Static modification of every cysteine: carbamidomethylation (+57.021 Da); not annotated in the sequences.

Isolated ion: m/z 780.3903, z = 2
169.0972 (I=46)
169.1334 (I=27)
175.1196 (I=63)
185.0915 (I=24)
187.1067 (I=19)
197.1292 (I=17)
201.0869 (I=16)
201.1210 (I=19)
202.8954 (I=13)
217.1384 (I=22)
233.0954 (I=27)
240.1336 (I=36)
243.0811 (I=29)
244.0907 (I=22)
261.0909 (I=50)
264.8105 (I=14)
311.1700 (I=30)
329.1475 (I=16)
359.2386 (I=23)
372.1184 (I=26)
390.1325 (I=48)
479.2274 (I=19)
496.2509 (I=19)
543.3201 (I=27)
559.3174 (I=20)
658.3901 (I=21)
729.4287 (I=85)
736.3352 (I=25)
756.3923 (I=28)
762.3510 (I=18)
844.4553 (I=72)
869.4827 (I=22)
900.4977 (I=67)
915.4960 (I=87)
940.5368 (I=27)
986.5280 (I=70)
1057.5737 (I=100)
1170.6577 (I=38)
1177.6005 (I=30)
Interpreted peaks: 175.1196 -> y1 | 359.2386 -> y3 | 559.3174 -> y5 | 658.3901 -> y6 | 729.4287 -> y7 | 844.4553 -> y8 | 915.4960 -> y9 | 986.5280 -> y10 | 1057.5737 -> y11 | 1170.6577 -> y12 | 261.0909 -> b2 | 390.1325 -> b3 | 243.0811 -> b2-H2O | 372.1184 -> b3-H2O | 233.0954 -> a2 | 201.0869 -> AE internal | 329.1475 -> AAAN(deam) internal
Suggested sequence: EMEIAAAN(deam)AVAELAR (99%)
Molecular formula: C65H110N18O24S | Precursor error: -0.0 ppm | Intensity explained: 58% | Cleavages seen: 11 of 14 | Species: Cupriavidus metallidurans | Neutral mass: 1558.766 Da

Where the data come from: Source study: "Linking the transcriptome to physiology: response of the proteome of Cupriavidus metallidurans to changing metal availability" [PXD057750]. Organism(s): Cupriavidus metallidurans CH34. Sample conditions: medium: Tris-buffered mineral salt medium with sodium gluconate. Protease: trypsin. Peptides were fragmented with HCD and the spectra were recorded on Orbitrap Exploris 480.